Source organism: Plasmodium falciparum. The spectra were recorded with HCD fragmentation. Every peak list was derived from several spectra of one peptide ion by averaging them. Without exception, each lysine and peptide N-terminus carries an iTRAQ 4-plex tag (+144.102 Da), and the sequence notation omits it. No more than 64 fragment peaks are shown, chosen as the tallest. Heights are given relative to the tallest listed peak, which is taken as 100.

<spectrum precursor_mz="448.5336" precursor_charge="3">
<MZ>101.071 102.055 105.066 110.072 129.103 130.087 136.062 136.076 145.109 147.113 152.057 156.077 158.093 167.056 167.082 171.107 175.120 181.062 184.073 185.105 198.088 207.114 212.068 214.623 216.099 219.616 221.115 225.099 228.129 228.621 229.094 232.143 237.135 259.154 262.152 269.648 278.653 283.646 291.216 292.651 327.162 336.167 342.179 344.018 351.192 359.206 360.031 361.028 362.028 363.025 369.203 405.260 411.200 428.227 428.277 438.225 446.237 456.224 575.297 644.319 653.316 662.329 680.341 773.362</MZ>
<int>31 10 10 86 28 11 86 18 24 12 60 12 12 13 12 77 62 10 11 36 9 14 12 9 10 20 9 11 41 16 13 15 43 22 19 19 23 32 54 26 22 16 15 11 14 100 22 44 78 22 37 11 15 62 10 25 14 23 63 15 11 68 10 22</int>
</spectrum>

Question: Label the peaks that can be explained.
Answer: 175.120 (y1), 262.152 (y2), 359.206 (y3), 232.143 (b1), 369.203 (b2), 185.105 (b2++), 228.621 (b3++), 292.651 (b4++), 336.167 (b5++), 158.093 (y1-NH3), 342.179 (y3-NH3), 575.297 (y5-H3PO4), 662.329 (y6-H3PO4), 351.192 (b2-H2O), 438.225 (b3-H2O), 219.616 (b3-H2O++), 283.646 (b4-H2O++), 653.316 (b5-H2O), 327.162 (b5-H2O++), 198.088 (internal SQ-H2O), 216.099 (internal SQ), 225.099 (internal HS), 101.071 (Q immonium), 110.072 (H immonium), 145.109 (whole tag)

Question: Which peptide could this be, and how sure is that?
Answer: SHSQSFS(+79.97)PSR
Posterior probability: 0.98

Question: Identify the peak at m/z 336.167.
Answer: m/z: 336.167 | Ion: b5++ | Description: the first 5 residues (SHSQS), charge 2+

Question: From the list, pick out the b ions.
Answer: b1, b2, b3, b4 and b5.

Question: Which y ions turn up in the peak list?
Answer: y1, y2 and y3.